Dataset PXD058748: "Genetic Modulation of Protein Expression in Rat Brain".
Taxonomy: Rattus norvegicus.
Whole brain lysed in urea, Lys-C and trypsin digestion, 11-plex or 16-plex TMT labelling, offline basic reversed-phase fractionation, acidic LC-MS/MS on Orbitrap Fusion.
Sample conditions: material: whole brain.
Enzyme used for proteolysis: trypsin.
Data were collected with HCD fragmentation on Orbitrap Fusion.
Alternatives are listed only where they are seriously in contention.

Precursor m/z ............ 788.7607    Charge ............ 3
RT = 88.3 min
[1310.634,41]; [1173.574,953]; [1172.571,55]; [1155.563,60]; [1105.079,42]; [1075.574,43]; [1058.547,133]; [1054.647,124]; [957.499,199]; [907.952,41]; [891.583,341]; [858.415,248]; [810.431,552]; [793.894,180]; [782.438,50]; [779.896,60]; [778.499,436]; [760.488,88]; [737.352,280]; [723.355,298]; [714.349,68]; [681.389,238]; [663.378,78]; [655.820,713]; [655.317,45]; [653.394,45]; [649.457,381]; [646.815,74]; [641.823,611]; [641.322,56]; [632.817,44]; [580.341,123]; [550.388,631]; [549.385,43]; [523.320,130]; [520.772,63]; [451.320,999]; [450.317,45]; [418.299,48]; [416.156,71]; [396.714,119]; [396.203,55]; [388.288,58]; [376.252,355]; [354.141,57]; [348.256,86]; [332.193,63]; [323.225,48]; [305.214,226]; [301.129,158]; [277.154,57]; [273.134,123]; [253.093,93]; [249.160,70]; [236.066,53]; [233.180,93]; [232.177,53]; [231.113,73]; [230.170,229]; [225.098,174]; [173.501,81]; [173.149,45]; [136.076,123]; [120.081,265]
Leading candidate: [TMTpro]-AFGTEFTDHYIEVVK[TMTpro]
Assignment confidence: 0.99
Mods: a TMTpro tag on the N-terminus and a TMTpro tag on K15
Chemical formula: C98[13C]14H168N20[15N]4O31
Calculated monoisotopic mass: 2363.2658 Da
Explained intensity: 78%
Bond coverage: 14 of 14
Peak identities:
immonium F	120.081
immonium Y	136.076
internal DH-CO	225.098
internal YI-CO	249.160
internal DH	253.093
internal HY-CO	273.134
internal YI	277.154
internal HY	301.129
whole tag	305.214
a1	348.256
internal TDH	354.141
b1	376.252
internal DHY	416.156
y1	451.320
b2	523.320
y2	550.388
b3	580.341
b9-H2O²⁺	646.815
y3	649.457
a4	653.394
b9²⁺	655.820
b4-H2O	663.378
b4	681.389
b10²⁺	737.352
y4-H2O	760.488
y4	778.499
a5	782.438
b11²⁺	793.894
b5	810.431
b12²⁺	858.415
y5	891.583
b13²⁺	907.952
b6	957.499
y6	1054.647
b7	1058.547
b8-H2O	1155.563
b8	1173.574
b9	1310.634